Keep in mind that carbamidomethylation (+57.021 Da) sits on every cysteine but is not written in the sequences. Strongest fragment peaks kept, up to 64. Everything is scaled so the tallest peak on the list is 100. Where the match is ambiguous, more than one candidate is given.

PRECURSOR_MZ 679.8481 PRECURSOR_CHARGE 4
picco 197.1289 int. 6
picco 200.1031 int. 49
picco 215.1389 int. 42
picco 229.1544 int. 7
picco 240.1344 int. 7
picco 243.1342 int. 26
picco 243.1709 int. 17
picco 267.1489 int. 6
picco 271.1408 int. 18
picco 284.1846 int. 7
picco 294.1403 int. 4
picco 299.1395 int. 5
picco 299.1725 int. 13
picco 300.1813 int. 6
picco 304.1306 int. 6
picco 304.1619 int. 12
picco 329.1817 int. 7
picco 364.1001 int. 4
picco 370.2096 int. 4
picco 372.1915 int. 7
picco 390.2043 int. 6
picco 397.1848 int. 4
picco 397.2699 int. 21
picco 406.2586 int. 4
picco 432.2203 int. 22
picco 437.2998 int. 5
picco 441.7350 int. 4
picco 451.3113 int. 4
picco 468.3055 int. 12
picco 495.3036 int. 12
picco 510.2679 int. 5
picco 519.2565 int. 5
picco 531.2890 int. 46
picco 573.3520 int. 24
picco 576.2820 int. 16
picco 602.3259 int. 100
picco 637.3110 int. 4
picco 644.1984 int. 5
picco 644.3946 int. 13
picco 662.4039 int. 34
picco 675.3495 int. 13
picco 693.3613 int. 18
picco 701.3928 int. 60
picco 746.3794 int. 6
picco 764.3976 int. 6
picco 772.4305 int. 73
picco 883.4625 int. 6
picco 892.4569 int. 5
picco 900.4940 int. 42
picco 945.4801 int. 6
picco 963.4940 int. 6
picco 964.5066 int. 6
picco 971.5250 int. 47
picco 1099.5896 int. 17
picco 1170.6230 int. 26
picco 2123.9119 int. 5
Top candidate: EIFFGVAQAYYGTVAQAQAVAVQER
Probability: 99%
Runners-up: nothing close
Modified residues: none; Chemical formula: C124H186N32O37; Monoisotopic mass: 2715.3657 Da; Precursor mass error: -0.9 ppm; Intensity explained: 74%; Protein match: Outer membrane efflux protein domain protein (MXAN_6487, Q1CYB4); Position in protein: 134-158; Residues whose order the peaks leave open: E1-I2, F4-V6, Y10-V14, E24-R25
Fragment ions:
m/z 304.1619: y2 +ER
m/z 432.2203: y3 +Q
m/z 531.2890: y4 +V
m/z 602.3259: y5 +A
m/z 701.3928: y6 +V
m/z 772.4305: y7 +A
m/z 900.4940: y8 +Q
m/z 971.5250: y9 +A
m/z 1099.5896: y10 +Q
m/z 1170.6230: y11 +A
m/z 243.1342: b2 +EI
m/z 390.2043: b3 +F
m/z 693.3613: b6 +FGV
m/z 764.3976: b7 +A
m/z 892.4569: b8 +Q
m/z 963.4940: b9 +A
m/z 883.4625: y8-NH3
m/z 372.1915: b3-H2O
m/z 519.2565: b4-H2O
m/z 576.2820: b5-H2O
m/z 945.4801: b9-H2O
m/z 215.1389: a2
m/z 675.3495: precursor-H2O⁴⁺
m/z 200.1031: internal AQ
m/z 271.1408: internal AQA
m/z 299.1725: internal VAQ
m/z 329.1817: internal GTVA
m/z 370.2096: internal VAQA

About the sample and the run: The material is from Myxococcus xanthus DK 1622. Sample details: strain: DK1622 derivative. The protein sample was treated with trypsin for digestion. Tandem mass spectra were obtained on Q Exactive.